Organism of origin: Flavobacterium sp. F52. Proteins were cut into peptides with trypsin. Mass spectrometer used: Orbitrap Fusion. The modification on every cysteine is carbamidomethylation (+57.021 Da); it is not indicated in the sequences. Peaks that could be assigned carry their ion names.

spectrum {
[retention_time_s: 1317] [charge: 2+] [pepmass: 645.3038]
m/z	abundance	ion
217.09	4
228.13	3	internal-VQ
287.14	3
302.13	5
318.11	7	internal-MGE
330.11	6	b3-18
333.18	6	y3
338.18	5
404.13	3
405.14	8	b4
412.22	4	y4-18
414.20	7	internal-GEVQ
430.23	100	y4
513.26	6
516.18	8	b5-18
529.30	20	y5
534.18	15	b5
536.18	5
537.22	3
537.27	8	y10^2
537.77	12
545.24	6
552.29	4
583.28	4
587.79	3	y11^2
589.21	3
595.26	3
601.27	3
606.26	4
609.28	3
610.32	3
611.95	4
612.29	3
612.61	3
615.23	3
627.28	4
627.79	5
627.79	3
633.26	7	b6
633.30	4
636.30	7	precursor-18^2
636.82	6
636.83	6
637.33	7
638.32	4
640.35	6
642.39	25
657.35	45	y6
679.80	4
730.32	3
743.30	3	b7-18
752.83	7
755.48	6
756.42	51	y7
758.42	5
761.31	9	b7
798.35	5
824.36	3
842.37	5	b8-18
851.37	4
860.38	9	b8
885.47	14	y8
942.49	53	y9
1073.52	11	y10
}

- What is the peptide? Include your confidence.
  DTMGEVQVPADK
ID confidence: 99%

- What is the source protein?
  Fumarate hydratase class II (fumC, A0ABY0LU02, Flavobacterium anhuiense), residues 8 to 19.

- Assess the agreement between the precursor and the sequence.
  Theoretical m/z = 645.3057, thus error = -3.0 ppm.

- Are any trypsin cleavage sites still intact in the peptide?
  It has none.